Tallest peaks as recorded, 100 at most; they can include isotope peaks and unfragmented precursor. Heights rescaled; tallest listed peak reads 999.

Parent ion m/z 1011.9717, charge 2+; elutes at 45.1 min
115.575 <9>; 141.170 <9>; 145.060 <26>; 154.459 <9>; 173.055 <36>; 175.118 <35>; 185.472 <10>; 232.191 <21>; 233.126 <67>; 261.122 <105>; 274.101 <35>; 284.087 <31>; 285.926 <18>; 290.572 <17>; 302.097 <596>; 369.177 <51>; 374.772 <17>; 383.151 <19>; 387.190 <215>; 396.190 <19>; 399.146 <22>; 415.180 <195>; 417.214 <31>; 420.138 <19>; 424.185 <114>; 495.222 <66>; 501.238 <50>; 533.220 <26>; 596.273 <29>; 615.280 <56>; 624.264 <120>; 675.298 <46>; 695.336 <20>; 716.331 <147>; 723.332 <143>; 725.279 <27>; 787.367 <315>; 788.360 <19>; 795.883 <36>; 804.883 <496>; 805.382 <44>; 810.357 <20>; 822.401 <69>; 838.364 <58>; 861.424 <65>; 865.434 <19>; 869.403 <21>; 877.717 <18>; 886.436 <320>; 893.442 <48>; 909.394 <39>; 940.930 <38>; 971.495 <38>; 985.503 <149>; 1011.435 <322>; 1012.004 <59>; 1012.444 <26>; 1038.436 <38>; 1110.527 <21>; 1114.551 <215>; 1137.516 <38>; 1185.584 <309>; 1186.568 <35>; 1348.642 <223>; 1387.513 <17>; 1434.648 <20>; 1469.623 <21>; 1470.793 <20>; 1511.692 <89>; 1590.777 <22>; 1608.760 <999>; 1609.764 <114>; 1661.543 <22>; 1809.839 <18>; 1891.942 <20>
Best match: DGEIPYYAEVVATNNPDR [almost certain, 99%]
Chemical formula: C88H131N23O32
Monoisotopic mass: 2021.9330 Da
Precursor error: -2.1 ppm
Labelled peaks: 145.060 -> a(2), 173.055 -> b(2), 175.118 -> y(1), 233.126 -> internal PY-CO, 261.122 -> internal PY, 274.101 -> a(3), 284.087 -> b(3)-H2O, 302.097 -> b(3), 415.180 -> b(4), 424.185 -> internal PYY, 495.222 -> internal PYYA, 501.238 -> y(4), 615.280 -> y(5), 624.264 -> internal PYYAE, 675.298 -> b(6), 716.331 -> y(6), 723.332 -> internal PYYAEV, 787.367 -> y(7), 795.883 -> y(14)-H2O(2+), 804.883 -> y(14)(2+), 805.382 -> y(14)(2+) M+1, 838.364 -> b(7), 861.424 -> y(15)(2+), 869.403 -> y(8)-NH3, 886.436 -> y(8), 909.394 -> b(8), 985.503 -> y(9), 1038.436 -> b(9), 1114.551 -> y(10), 1137.516 -> b(10), 1185.584 -> y(11), 1348.642 -> y(12), 1511.692 -> y(13), 1608.760 -> y(14), 1609.764 -> y(14) M+1

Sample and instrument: Recorded for this sample: run type: standard. The data were collected using HCD fragmentation. Source: synthetic peptides.